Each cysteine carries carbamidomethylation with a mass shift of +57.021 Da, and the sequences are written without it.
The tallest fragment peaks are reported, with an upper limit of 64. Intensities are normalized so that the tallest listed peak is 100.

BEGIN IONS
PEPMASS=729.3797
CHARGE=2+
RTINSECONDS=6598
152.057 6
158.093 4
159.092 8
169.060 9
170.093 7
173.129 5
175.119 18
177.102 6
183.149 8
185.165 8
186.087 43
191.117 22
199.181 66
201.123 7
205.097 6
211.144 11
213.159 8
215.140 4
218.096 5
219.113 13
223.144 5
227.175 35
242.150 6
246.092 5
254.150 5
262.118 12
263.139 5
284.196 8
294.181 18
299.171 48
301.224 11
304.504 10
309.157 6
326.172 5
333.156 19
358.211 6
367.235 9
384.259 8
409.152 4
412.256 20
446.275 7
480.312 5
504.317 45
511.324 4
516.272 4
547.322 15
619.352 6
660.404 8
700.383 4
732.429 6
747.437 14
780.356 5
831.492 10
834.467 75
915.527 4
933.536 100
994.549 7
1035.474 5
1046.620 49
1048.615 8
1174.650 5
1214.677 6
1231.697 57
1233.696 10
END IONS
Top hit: AFNMYVLDPIFK (prob. 99%)
PTMs: none; Chemical formula: C71H104N14O17S; Calculated mass: 1456.7425 Da; Bond coverage: 8 of 11; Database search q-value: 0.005; Neutral mass: 1456.745 Da; Residues the ladder does not order: A1-F2, P9-I10, F11-K12
Interpreted peaks:
504.317,y4
191.117,a2
333.156,b3
294.181,y2
219.113,b2
831.492,y7
994.549,y8
358.211,y6-NH3^2
619.352,y5
732.429,y6

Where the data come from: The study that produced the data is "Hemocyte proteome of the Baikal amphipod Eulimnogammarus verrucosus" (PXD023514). The sample: organism: Eulimnogammarus verrucosus; material: hemocytes. The digest was prepared with trypsin. Measurements were performed with Q Exactive as the instrument.